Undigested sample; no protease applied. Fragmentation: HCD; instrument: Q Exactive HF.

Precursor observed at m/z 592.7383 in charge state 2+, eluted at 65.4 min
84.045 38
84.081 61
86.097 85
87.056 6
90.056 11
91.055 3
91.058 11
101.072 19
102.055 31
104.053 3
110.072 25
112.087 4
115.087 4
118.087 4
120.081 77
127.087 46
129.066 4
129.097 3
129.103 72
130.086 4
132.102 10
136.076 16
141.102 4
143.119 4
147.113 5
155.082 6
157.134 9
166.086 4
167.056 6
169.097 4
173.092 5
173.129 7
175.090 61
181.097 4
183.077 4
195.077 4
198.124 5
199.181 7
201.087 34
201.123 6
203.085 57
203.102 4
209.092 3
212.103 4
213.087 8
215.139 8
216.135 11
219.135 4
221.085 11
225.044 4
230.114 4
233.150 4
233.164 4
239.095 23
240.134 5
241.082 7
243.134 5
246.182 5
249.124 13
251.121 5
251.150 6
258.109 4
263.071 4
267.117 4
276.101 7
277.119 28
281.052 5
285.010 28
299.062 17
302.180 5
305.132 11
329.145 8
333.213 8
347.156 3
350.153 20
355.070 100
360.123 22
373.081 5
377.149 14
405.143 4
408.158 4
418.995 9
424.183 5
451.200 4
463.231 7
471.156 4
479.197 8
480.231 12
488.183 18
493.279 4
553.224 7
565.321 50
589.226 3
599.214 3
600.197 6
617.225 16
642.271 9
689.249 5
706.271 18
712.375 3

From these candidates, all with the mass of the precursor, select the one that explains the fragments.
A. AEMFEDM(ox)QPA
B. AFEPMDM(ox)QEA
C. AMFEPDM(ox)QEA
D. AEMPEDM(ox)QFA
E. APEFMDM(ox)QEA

C: AMFEPDM(ox)QEA. Matched b and y ion counts: 4 for A, 2 for B, 6 for C, 2 for D and 3 for E.

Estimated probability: 0.90
Explained peaks: 120.081 (imm. F), 175.090 (a2+), 203.085 (b2+), 84.045 (imm. E-H2O), 201.087 (y2-H2O+), 102.055 (imm. E), 360.123 (internal PDM(ox)), 350.153 (b3+), 101.072 (imm. Q), 706.271 (y6+), 488.183 (internal PDM(ox)Q), 617.225 (internal PDM(ox)QE), 90.056 (y1+), 642.271 (y6-CH4SO+), 329.145 (y3-H2O+), 479.197 (b4+), 689.249 (y6-NH3+), 451.200 (a4+), 405.143 (internal M(ox)QE), 408.158 (internal MFE), 104.053 (imm. M), 347.156 (y3+)